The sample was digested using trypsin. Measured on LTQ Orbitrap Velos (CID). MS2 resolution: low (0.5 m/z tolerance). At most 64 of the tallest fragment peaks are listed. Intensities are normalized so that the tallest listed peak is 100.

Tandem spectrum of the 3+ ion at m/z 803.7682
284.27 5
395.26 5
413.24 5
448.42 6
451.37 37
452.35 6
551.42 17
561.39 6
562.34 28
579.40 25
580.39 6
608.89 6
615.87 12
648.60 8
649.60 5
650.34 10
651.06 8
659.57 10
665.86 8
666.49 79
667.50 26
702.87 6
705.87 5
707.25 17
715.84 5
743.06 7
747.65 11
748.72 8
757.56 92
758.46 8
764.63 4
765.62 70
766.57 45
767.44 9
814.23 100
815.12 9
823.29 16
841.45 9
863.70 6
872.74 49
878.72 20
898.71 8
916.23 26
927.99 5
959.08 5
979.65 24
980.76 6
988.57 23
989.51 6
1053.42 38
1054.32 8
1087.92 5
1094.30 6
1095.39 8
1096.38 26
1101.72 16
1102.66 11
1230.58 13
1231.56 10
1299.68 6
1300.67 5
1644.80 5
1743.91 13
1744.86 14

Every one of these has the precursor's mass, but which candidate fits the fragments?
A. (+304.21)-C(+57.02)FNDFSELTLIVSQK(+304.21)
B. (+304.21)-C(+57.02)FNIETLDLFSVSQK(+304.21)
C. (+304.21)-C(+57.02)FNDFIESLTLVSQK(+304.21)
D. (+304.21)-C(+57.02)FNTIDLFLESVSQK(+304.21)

C, namely (+304.21)-C(+57.02)FNDFIESLTLVSQK(+304.21). b and y ions with a match: 10 for A, 6 for B, 12 for C and 7 for D.

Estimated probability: 99%
Annotated peaks: 451.37 is y1; 579.40 is y2; 666.49 is y3; 765.62 is y4; 878.72 is y5; 979.65 is y6; 841.45 is b4; 988.57 is b5; 1101.72 is b6; 551.42 is b6 2+; 1230.58 is b7; 615.87 is b7 2+; 659.57 is b8 2+; 715.84 is b9 2+; 1644.80 is b11; 1743.91 is b12; 872.74 is b12 2+; 916.23 is b13 2+; 561.39 is y2-H2O; 562.34 is y2-NH3; 648.60 is y3-H2O; 747.65 is y4-H2O; 1299.68 is b8-H2O; 650.34 is b8-H2O 2+; 757.56 is b10-H2O 2+; 814.23 is b11-H2O 2+; 863.70 is b12-H2O 2+; 823.29 is b11 2+ or b4-H2O; 452.35 is y1 iso1; 580.39 is y2 iso1; 667.50 is y3 iso1; 980.76 is y6 iso1; 989.51 is b5 iso1; 1102.66 is b6 iso1; 1231.56 is b7 iso1; 1744.86 is b12 iso1